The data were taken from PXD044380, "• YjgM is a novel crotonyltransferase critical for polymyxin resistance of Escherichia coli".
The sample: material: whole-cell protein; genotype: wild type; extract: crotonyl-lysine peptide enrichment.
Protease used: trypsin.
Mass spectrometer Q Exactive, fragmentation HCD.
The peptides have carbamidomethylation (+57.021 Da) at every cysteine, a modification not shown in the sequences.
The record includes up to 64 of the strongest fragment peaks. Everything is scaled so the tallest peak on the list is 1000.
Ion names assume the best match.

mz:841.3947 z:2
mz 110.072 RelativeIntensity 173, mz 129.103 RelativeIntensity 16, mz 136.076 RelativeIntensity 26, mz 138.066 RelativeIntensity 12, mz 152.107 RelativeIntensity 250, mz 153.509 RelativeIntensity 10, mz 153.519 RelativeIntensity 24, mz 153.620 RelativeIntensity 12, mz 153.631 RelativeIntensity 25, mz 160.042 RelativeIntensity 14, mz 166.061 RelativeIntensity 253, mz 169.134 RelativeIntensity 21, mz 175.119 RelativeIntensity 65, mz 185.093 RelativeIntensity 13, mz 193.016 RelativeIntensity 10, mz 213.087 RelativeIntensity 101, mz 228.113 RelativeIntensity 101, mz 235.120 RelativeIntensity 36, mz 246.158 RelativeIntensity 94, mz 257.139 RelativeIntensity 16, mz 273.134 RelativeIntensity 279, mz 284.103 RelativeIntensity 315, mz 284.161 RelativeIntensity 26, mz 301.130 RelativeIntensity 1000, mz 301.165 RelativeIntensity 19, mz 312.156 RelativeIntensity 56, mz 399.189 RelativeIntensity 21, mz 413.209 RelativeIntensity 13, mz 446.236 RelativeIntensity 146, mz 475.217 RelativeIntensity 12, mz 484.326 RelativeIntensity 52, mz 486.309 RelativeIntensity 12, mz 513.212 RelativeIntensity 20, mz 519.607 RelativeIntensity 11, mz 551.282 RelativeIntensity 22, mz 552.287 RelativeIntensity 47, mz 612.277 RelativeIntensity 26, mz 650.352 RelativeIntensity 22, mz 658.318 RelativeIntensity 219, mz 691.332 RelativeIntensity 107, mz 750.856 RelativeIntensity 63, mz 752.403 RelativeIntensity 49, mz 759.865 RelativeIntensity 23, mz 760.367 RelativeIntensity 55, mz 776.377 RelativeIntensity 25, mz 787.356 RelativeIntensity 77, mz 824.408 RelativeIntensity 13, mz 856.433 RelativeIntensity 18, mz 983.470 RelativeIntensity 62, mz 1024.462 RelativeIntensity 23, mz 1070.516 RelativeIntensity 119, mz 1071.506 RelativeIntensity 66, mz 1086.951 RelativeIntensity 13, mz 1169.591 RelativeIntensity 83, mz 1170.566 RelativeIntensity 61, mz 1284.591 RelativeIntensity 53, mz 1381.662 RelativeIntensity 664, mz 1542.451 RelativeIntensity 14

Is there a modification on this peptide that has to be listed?
Yes, it bears crotonylation on K7.

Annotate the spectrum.
110.072 [imm(H)], 136.076 [imm(Y)], 175.119 [y1], 185.093 [int(PD-CO)], 213.087 [int(PD)], 235.120 [int(HP)], 246.158 [y2], 273.134 [a2], 284.161 [int(SK(cr))], 301.130 [b2], 312.156 [int(PDV)], 399.189 [int(PDVS)], 446.236 [y4], 513.212 [b4], 612.277 [b5], 658.318 [y6], 691.332 [y12^2], 750.856 [y13-H2O^2], 759.865 [y13^2], 787.356 [y7], 983.470 [y8], 1024.462 [b8], 1070.516 [y9], 1169.591 [y10], 1284.591 [y11], 1381.662 [y12]

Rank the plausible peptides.
- YHPDVSK(cr)EPDAEAR - 0.99

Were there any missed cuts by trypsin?
Zero.